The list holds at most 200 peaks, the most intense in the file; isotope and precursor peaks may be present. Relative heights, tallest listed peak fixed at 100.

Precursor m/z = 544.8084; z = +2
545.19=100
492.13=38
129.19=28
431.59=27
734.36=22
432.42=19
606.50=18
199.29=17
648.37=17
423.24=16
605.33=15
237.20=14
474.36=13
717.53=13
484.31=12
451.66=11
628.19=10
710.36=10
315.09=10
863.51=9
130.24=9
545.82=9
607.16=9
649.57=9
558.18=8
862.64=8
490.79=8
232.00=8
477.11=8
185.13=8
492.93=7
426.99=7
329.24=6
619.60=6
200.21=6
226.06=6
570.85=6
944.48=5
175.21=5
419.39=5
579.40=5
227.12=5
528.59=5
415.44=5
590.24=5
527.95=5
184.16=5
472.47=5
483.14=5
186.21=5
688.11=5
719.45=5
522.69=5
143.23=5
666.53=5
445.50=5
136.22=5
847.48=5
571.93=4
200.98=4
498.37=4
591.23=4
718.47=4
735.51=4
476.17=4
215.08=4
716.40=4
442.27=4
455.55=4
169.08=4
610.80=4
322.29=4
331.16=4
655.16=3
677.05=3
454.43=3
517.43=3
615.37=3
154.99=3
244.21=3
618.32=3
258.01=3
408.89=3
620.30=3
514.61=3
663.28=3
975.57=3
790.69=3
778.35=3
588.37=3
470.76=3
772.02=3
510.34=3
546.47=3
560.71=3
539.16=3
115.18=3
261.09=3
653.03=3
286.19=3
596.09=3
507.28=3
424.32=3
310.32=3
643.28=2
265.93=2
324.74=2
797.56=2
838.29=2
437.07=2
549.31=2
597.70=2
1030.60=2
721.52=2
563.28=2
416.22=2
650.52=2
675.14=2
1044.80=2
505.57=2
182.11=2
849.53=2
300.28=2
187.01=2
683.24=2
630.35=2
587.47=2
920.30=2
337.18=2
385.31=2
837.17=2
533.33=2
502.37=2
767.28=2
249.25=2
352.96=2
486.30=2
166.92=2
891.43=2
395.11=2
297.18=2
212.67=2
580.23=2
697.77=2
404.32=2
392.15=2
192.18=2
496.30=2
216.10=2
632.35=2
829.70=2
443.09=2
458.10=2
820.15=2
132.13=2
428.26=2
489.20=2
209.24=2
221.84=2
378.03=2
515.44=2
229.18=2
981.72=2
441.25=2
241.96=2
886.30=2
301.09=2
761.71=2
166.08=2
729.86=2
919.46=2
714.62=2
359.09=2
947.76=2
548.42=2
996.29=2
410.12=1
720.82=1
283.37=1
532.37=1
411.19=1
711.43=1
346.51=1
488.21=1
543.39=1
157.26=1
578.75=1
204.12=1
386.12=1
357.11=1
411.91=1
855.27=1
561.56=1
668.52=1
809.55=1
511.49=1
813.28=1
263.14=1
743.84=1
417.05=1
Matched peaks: 175.21 y1, 232.00 y2, 329.24 y3, 476.17 y4, 605.33 y5, 734.36 y6, 862.64 y7, 431.59 y7 2+, 975.57 y8, 484.31 b4, 215.08 y2-NH3, 209.24 b2-H2O, 199.29 a2, 735.51 y6 M+1
Top candidate: LIKEEFPGR
Conf.: 0.99
Mods: none; Elemental formula: C50H81N13O14; Matched intensity: 14%; Cleavages seen: 8 of 8

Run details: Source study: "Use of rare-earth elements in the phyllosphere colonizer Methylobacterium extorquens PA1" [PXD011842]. In terms of species, the sample is from Methylorubrum extorquens PA1. Conditions of this sample: strain: PA1; material: bacterial cells. Enzyme used for proteolysis: trypsin. Fragment spectra were generated by HCD and measured on Orbitrap Fusion. Expect fragment mass errors of up to 0.5 m/z.